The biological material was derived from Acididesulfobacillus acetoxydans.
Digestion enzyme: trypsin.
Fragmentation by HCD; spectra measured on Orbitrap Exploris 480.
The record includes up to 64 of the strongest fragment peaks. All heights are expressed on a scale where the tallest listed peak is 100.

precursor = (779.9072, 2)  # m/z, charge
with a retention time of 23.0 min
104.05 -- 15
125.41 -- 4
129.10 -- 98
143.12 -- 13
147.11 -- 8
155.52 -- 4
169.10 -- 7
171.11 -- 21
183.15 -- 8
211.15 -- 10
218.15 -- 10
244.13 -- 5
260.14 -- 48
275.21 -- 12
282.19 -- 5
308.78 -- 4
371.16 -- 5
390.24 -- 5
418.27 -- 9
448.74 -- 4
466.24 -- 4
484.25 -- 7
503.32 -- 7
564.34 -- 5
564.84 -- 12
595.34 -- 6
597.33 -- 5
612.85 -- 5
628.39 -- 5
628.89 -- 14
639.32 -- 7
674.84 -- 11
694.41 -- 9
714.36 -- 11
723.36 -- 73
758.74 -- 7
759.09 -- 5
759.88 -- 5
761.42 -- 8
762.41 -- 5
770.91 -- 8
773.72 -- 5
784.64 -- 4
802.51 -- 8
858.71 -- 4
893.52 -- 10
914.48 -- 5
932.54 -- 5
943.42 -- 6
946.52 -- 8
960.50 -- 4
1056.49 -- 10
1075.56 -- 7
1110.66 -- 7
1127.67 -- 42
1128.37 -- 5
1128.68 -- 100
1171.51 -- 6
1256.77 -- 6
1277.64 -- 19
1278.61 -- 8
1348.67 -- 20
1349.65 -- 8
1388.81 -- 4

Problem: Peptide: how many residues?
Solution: The peptide has 14 residues.

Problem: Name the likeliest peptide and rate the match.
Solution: LPASDESNEILDKK (confidence 99%)

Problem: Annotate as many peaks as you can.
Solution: 129.10 = y1-H2O | 147.11 = y1 | 183.15 = a2 | 211.15 = b2 | 275.21 = y2 | 282.19 = b3 | 371.16 = internal-PASD | 390.24 = y3 | 466.24 = b5-H2O | 484.25 = b5 | 503.32 = y4 | 639.32 = y11^2 | 674.84 = y12^2 | 714.36 = y13-H2O^2 | 723.36 = y13^2 | 770.91 = precursor-H2O^2 | 943.42 = b9 | 946.52 = y8 | 1056.49 = b10 | 1075.56 = y9 | 1277.64 = y11 | 1348.67 = y12

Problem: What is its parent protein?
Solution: Ferredoxin (DEACI_1613, A0A8S0X4P3), residues 242 to 255.

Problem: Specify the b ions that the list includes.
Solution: b2, b3, b5, b9 and b10.

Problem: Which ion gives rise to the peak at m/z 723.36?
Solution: It is y13^2 at m/z 723.36: the last 13 residues (PASDESNEILDKK), charge 2+.